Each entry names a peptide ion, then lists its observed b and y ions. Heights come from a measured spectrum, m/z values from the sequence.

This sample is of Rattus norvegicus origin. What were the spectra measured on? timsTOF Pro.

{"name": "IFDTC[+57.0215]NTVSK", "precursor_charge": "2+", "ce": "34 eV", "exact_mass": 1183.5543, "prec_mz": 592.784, "mz_values": [434.261,477.234,548.304,637.265,708.334,751.308,809.382,852.356,924.409,1071.478], "intensity_values": [52.5,20.8,46.7,58.3,100.0,46.7,52.5,59.2,73.3,90.8], "ann": ["y_4","b_4","y_5","b_5","y_6","b_6","y_7","b_7","y_8","y_9"]}

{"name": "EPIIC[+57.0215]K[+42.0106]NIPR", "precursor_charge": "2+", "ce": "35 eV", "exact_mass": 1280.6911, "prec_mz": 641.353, "mz_values": [227.103,272.172,340.187,385.256,453.271,499.299,613.301,669.404,783.407,829.435,897.450,942.519,1010.534,1055.603,1152.656], "intensity_values": [5.1,28.2,7.3,7.5,8.1,32.8,5.4,46.6,1.6,100.0,4.7,42.5,3.9,16.1,5.1], "ann": ["b_2","y_2","b_3","y_3","b_4","y_4","b_5","y_5","b_6","y_6","b_7","y_7","b_8","y_8","y_9"]}

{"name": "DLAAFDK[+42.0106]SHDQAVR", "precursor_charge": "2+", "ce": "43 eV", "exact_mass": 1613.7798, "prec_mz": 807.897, "mz_values": [229.118,300.155,345.224,371.193,473.283,518.261,588.310,633.288,725.369,803.393,812.401,890.425,982.506,1097.533,1142.511,1244.602,1270.570,1315.639,1386.676], "intensity_values": [5.0,71.6,19.9,64.7,100.0,34.8,37.3,12.9,64.7,40.3,95.0,39.3,14.9,62.2,20.4,12.4,16.4,12.9,20.9], "ann": ["b_2","b_3","y_3","b_4","y_4","b_5","y_5","b_6","y_6","b_7","y_7","b_8","y_8","y_9","b_10","y_10","b_11","y_11","y_12"]}

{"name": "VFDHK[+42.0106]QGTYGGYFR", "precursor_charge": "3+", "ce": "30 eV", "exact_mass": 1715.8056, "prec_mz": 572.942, "mz_values": [322.187,381.682,399.201,427.711,460.717,478.235,485.251,499.230,542.272,559.767,588.278,599.294,609.799,669.336,678.328,698.320,735.842,762.357,797.394,809.376,854.416,863.405,920.426,955.463,1048.485,1118.526,1218.590,1355.649], "intensity_values": [25.7,27.5,30.6,20.4,40.4,25.7,23.0,33.6,34.4,22.3,28.7,100.0,38.9,23.4,27.9,21.1,28.7,75.1,25.3,40.7,29.1,21.5,17.7,47.2,31.3,18.9,24.9,29.4], "ann": ["y_2","y_6++","b_6++","b_7++","y_8++","b_8++","y_3","b_4","y_4","b_9++","b_10++","y_5","y_10++","b_5","y_11++","b_12++","y_12++","y_6","b_6","y_13++","b_7","y_7","y_8","b_8","y_9","b_9","y_10","y_11"]}

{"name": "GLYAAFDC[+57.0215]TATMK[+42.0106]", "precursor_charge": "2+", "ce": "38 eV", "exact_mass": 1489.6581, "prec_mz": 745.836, "mz_values": [189.123,320.164,334.176,405.213,421.212,476.250,492.249,593.296,623.319,738.346,753.327,868.354,898.376,999.424,1015.422,1070.461,1086.459,1157.497,1171.509,1302.549,1320.560], "intensity_values": [36.0,38.2,41.6,28.9,100.0,44.9,25.9,26.1,32.3,12.9,25.3,14.6,20.8,16.3,12.9,12.4,10.7,16.6,12.4,9.0,11.8], "ann": ["y_1","y_2","b_3","b_4","y_3","b_5","y_4","y_5","b_6","b_7","y_6","y_7","b_8","b_9","y_8","b_10","y_9","y_10","b_11","b_12","y_11"]}

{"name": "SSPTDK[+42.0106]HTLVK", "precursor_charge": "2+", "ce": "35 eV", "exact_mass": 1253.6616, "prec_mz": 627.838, "mz_values": [246.181,359.265,460.313,597.372,658.304,767.477,795.363,882.504,983.552,1009.495,1080.605,1108.563,1167.637], "intensity_values": [37.9,50.8,75.0,51.6,43.6,95.2,45.2,100.0,86.3,29.8,45.2,50.8,47.6], "ann": ["y_2","y_3","y_4","y_5","b_6","y_6","b_7","y_7","y_8","b_9","y_9","b_10","y_10"]}